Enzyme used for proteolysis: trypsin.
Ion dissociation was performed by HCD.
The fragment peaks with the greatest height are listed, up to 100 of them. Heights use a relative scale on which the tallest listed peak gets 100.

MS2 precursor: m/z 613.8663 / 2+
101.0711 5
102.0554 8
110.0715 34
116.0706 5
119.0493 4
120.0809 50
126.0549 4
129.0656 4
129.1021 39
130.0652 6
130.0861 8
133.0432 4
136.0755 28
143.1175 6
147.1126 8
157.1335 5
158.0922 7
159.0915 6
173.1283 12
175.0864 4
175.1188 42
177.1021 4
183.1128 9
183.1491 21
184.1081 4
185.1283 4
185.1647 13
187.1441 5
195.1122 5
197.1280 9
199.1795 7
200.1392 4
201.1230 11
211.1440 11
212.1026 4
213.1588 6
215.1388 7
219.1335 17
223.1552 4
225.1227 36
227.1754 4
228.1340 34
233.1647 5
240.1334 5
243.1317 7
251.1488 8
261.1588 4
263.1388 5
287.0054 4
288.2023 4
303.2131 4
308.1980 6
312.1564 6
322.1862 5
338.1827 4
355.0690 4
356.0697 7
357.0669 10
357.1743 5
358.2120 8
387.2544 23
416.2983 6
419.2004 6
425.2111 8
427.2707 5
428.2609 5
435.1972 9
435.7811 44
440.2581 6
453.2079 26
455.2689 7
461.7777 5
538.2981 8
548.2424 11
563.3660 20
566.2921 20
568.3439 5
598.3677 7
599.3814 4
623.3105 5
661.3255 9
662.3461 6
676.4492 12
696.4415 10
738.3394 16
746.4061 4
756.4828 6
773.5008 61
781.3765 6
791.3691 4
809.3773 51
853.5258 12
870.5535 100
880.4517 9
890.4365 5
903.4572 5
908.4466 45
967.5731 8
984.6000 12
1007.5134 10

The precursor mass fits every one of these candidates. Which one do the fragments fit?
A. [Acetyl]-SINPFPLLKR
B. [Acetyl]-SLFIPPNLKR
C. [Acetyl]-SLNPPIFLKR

Answer: C

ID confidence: 0.99
Peaks accounted for:
102.0554: a1
120.0809: imm F
158.0922: y1-NH3
175.1188: y1
215.1388: a2
225.1227: b2-H2O
243.1317: b2
303.2131: y2
308.1980: internal-PPI
357.1743: b3
358.2120: internal-PIF
387.2544: y6^2+
416.2983: y3
427.2707: y7-NH3^2+
435.7811: y7^2+
563.3660: y4
568.3439: internal-PPIFL
676.4492: y5
696.4415: internal-PPIFLK
773.5008: y6
853.5258: y7-NH3
870.5535: y7
967.5731: y8-NH3
984.6000: y8